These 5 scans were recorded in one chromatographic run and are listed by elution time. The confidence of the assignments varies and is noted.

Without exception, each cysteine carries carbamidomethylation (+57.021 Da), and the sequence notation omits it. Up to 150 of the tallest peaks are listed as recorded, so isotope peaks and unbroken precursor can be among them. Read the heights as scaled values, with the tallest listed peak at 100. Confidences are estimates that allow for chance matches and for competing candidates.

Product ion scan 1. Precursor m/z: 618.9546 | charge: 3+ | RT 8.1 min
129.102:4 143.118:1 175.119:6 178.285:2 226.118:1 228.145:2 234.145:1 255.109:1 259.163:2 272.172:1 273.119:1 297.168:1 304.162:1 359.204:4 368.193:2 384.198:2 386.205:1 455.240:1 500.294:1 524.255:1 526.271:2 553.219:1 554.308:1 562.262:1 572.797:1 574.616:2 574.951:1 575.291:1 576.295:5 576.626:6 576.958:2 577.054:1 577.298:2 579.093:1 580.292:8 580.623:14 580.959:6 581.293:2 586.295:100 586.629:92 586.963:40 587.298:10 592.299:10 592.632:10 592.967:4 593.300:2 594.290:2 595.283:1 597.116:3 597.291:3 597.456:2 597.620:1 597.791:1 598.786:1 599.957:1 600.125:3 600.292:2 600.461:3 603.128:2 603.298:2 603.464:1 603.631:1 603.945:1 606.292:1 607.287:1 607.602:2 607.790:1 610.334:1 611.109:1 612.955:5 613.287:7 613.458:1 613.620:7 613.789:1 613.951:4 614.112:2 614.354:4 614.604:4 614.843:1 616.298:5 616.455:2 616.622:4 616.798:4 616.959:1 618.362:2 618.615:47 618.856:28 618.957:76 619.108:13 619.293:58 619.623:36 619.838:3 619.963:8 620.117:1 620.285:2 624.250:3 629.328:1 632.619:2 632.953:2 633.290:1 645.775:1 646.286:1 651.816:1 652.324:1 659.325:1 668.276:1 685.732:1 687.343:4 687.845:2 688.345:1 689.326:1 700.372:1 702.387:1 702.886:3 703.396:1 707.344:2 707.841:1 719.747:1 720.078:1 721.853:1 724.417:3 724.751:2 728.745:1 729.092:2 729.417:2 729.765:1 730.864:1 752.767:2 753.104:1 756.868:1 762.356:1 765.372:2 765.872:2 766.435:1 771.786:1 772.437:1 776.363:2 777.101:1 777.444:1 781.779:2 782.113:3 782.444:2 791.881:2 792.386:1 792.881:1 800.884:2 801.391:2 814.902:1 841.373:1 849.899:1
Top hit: RASS(ph)AAPSGSGEAESVRR (0.85) or RAS(ph)SAAPSGSGEAESVRR (0.05)
Calculated monoisotopic mass: 1853.8381 Da
Precursor error: +2.1 ppm
Intensity explained: 40%
Cleavages seen: 7 of 17
Peaks accounted for for the first candidate:
- 586.295: p-H3PO4+++
- 586.629: p-H3PO4+++ isotope
- 586.963: p-H3PO4+++ 2nd isotope
- 587.298: p-H3PO4+++ 3rd isotope
- 613.620: p-H2O+++ 2nd isotope
- 613.287: p-H2O+++ isotope
- 175.119: y1
- 616.298: y12++
- 612.955: p-H2O+++
- 687.343: y14++
- 613.951: p-H2O+++ 3rd isotope
- 359.204: y6++
- 616.798: y12++ isotope
- 624.250: b6
- 687.845: y14++ isotope
- 259.163: y4++
- 384.198: b4-H3PO4
- 791.881: b17-H3PO4++
- 800.884: y17-H3PO4++
- 526.271: b6-H3PO4
- 801.391: y17-H3PO4++ isotope
- 228.145: b2
- 765.372: y16-H3PO4++
- 765.872: y16-H3PO4++ isotope
- 652.324: y13++ isotope
- 700.372: y6-NH3
- 792.386: b17-H3PO4++ isotope
- 607.790: y12-NH3++
- 688.345: y14++ 2nd isotope
- 651.816: y13++
- 721.853: y15-H3PO4++
- 455.240: b5-H3PO4
- 792.881: b17-H3PO4++ 2nd isotope
- 297.168: b3-H2O
- 500.294: y4-NH3

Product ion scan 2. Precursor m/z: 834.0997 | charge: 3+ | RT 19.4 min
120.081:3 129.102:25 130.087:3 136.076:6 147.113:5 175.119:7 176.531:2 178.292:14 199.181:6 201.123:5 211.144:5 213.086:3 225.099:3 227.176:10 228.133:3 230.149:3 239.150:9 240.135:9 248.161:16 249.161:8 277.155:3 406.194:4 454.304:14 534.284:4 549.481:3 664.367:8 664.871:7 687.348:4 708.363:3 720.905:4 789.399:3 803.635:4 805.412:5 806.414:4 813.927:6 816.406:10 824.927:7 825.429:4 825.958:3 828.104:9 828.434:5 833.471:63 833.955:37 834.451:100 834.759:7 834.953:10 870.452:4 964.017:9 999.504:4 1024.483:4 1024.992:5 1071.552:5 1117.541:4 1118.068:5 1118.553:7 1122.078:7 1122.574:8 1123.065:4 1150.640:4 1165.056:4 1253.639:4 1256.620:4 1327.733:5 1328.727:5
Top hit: QKTSEWIGTLVEQHRETLDTK via the M+1 peak (0.90)
Calculated monoisotopic mass: 2498.2765 Da
Intensity explained: 24%
Cleavages seen: 8 of 20
Peaks accounted for:
- 129.102: y1-H2O
- 248.161: y2
- 239.150: b2-H2O
- 828.104: p-NH3+++
- 240.135: b2-NH3
- 1122.574: y19++ isotope
- 1122.078: y19++
- 813.927: y14++
- 805.412: y14-NH3++
- 147.113: y1
- 828.434: p-NH3+++ isotope
- 1118.068: b19-NH3++
- 1071.552: y18++
- 999.504: y8
- 870.452: y15++
- 1256.620: y10
- 230.149: y2-H2O
- 120.081: b2-H2O++
- 130.087: y1-NH3

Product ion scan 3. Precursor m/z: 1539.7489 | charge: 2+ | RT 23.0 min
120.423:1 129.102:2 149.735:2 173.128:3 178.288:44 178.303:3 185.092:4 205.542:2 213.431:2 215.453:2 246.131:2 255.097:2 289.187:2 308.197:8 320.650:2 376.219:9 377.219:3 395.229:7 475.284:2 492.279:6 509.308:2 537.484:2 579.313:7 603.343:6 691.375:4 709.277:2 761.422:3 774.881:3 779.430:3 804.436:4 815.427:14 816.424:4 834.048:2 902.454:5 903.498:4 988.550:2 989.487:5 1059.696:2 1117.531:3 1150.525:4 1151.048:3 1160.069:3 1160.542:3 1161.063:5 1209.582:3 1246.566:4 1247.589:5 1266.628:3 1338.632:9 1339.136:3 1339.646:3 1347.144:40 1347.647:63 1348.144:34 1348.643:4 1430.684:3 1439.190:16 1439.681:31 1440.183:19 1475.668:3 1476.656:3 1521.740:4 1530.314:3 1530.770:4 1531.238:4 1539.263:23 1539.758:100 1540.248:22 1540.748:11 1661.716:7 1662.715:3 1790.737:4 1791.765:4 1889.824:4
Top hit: TVPSPPISPQALVEGENDEQSSPDQVSAAK via the M+1 peak (0.98)
Calculated monoisotopic mass: 3076.4837 Da
Intensity explained: 54%
Cleavages seen: 17 of 29
Peaks accounted for:
- 1347.647: y26++ isotope
- 1347.144: y26++
- 1348.144: y26++ 2nd isotope
- 1439.681: y28++ isotope
- 1440.183: y28++ 2nd isotope
- 1439.190: y28++
- 815.427: y8
- 376.219: y4
- 1338.632: y26-NH3++
- 308.197: int(PPI)
- 579.313: b6
- 1661.716: y16
- 395.229: int(SPPI)
- 603.343: y6
- 492.279: int(PSPPI)
- 989.487: y10
- 902.454: y9
- 1790.737: y17
- 1246.566: y12
- 1889.824: y18
- 185.092: int(PS)
- 1348.643: y26++ 3rd isotope
- 816.424: y8 isotope
- 1430.684: y28-NH3++
- 1662.715: y16 isotope
- 1339.136: y26-NH3++ isotope
- 1117.531: y11
- 173.128: a2
- 1339.646: y26-NH3++ 2nd isotope
- 1475.668: y14
- 761.422: b8-H2O
- 779.430: b8
- 289.187: y3
- 509.308: int(PQALV)
- 475.284: y5
- 129.102: y1-H2O

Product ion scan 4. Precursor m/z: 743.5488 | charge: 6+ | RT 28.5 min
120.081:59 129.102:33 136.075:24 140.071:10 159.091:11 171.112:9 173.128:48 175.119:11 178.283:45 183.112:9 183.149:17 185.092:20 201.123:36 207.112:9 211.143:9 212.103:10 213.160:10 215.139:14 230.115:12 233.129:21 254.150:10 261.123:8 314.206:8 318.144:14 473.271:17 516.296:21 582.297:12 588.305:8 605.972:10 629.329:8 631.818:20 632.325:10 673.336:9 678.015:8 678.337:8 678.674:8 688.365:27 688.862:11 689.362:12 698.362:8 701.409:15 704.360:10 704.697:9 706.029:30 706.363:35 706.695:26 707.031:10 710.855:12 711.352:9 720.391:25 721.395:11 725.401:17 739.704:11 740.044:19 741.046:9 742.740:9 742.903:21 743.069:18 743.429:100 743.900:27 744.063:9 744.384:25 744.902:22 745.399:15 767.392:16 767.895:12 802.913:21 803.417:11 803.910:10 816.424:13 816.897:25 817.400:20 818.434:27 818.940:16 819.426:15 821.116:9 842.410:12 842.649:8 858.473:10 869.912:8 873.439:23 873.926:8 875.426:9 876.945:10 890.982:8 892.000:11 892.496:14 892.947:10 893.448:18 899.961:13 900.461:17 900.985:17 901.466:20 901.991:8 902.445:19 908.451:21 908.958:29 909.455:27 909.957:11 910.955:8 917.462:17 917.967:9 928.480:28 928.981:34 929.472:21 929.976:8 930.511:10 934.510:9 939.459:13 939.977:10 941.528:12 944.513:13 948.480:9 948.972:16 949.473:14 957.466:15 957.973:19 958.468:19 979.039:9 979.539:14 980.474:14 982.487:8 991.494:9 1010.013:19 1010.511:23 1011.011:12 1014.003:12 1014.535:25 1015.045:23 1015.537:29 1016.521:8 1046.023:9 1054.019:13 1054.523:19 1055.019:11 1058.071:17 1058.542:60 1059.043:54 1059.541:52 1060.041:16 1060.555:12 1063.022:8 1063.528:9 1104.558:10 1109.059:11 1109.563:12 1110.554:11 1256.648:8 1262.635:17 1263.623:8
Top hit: QTPLTCSGHTRPVVDLAFSGITPYGYFLISACKDGKPMLR via the M+2 peak (0.90)
Calculated monoisotopic mass: 4453.2385 Da
Intensity explained: 44%
Cleavages seen: 18 of 39
Peaks accounted for:
- 1058.542: y18++
- 120.081: Imm-F
- 1059.043: y18++ isotope
- 1059.541: y18++ 2nd isotope
- 706.363: y18+++ isotope
- 928.981: y16++ isotope
- 706.029: y18+++
- 908.958: b17-NH3++
- 928.480: y16++
- 688.365: y12++
- 818.434: y14++
- 909.455: b17-NH3++ isotope
- 706.695: y18+++ 2nd isotope
- 816.897: b15-NH3++
- 136.075: Imm-Y
- 873.439: b16-NH3++
- 1010.511: y17++ isotope
- 516.296: y4
- 908.451: b17-H2O++
- 817.400: b15-NH3++ isotope
- 631.818: y11++
- 1054.523: b20-NH3++
- 740.044: y19+++ isotope
- 1010.013: y17++
- 917.462: b17++
- 900.461: y15++ isotope
- 1262.635: y11
- 1060.041: y18++ 3rd isotope
- 818.940: y14++ isotope
- 701.409: y6
- 318.144: int(PYG)
- 816.424: y7
- 1054.019: b20-H2O++
- 899.961: y15++
- 944.513: y8
- 230.115: b2
- 1109.563: y19++ isotope
- 689.362: y12++ 2nd isotope
- 1011.011: y17++ 2nd isotope
- 1055.019: b20-NH3++ isotope
- 1109.059: y19++
- 688.862: y12++ isotope
- 175.119: y1
- 909.957: b17-NH3++ 2nd isotope
- 739.704: y19+++
- 707.031: y18+++ 3rd isotope
- 212.103: b2-H2O
- 1104.558: y9
- 632.325: y11++ isotope
- 917.967: b17++ isotope
- 1063.528: b20++ isotope
- 890.982: y15-H2O++
- 314.206: int(LIS)
- 1063.022: b20++
- 588.305: y10++
- 982.487: b18-NH3++

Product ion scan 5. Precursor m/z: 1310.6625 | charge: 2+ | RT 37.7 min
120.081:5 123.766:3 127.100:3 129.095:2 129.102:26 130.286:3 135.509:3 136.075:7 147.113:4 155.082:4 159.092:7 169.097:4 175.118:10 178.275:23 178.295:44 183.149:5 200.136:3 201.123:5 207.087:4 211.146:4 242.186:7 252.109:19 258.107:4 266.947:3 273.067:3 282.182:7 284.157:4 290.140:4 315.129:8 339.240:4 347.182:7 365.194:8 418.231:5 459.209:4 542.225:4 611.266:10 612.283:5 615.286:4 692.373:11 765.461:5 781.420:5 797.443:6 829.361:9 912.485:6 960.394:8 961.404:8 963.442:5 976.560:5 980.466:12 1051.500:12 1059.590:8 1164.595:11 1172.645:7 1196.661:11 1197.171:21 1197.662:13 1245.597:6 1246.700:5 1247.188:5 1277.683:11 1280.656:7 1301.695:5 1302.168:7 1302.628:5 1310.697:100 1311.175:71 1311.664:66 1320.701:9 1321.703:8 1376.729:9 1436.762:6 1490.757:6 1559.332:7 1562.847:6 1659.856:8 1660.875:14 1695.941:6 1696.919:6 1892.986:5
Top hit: HNIMDFAMPYFIQVMKEYLTK via the M+1 peak (0.80)
Peaks accounted for:
- 129.102: y1-H2O
- 252.109: b2
- 611.266: b5
- 829.361: b7
- 960.394: b8
- 961.404: b8 isotope
- 1659.856: y13
- 365.194: b3
- 136.075: Imm-Y
- 347.182: b3-H2O
- 912.485: y7
- 1562.847: y12
- 120.081: Imm-F
- 147.113: y1

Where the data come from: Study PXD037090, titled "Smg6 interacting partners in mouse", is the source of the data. Taxon: Mus musculus. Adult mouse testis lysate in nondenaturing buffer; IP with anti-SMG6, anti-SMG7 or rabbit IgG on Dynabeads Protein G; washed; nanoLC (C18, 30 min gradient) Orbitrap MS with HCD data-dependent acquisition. Recorded for this sample: material: chromatoid body from testis; genotype: Smg6 germ-cell conditional knockout (Ngn3-Cre); extract: DDX4 immunoprecipitation (chromatoid body isolation). enzyme=trypsin. The instrument in this experiment was LTQ Orbitrap Elite; ions were fragmented by HCD.